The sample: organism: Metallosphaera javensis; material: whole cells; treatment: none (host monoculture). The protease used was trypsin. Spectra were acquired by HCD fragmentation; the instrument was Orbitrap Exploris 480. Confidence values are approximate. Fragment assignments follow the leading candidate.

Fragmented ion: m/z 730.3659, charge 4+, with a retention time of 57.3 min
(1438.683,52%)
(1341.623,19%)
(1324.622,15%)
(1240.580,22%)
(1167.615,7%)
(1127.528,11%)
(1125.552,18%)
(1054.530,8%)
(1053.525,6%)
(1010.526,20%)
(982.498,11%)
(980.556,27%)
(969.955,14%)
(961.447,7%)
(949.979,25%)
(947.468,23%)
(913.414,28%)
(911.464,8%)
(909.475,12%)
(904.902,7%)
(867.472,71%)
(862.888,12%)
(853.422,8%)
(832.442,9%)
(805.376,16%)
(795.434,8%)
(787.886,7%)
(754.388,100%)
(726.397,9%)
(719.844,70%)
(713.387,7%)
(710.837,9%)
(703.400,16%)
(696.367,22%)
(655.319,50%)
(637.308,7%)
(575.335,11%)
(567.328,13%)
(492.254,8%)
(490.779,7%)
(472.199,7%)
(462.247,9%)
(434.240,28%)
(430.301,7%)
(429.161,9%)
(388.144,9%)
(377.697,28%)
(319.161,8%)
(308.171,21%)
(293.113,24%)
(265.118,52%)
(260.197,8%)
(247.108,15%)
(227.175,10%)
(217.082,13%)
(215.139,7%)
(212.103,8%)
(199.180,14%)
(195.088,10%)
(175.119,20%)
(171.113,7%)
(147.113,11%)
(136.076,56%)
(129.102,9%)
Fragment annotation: y1 at 175.12, y4 at 567.33, y5 at 696.37, y6 at 795.43, y7 at 909.48, y8 at 1010.53, y9 at 1125.55, y10 at 1240.58, y11 at 1341.62, y12 at 1438.68, y12(2+) at 719.84, y14(2+) at 805.38, y15(2+) at 862.89, y16(2+) at 913.41, y17(2+) at 969.96, b2 at 195.09, b3 at 308.17, b5 at 492.25, b6 at 655.32, b7 at 754.39, b7(2+) at 377.70, b8 at 867.47, b8(2+) at 434.24, b9 at 980.56, b9(2+) at 490.78, y12-18(2+) at 710.84, y16-17(2+) at 904.90, y17-17(2+) at 961.45, b6-18 at 637.31, b6-18(2+) at 319.16, a7 at 726.40, int GI at 171.11, int IL-28 at 199.18, int NP at 212.10, int LT at 215.14, int TD at 217.08, int IL at 227.18, int TY-18 at 247.11, int TY at 265.12, int TDGN at 388.14, int PTDD at 429.16, imm(Y) at 136.08
Peptide: HGIPSYVILLTDGNPTDDTNVETYKR (confidence 99%)
Modifications: none
Calculated monoisotopic mass: 2917.4458 Da
Precursor mass error: -3.9 ppm
Explained intensity: 79%
Bonds covered: 20 of 25
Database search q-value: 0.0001
Neutral mass: 2917.434 Da
Residues the ladder does not order: H1-G2, P4-S5, G13-N14, T23-K25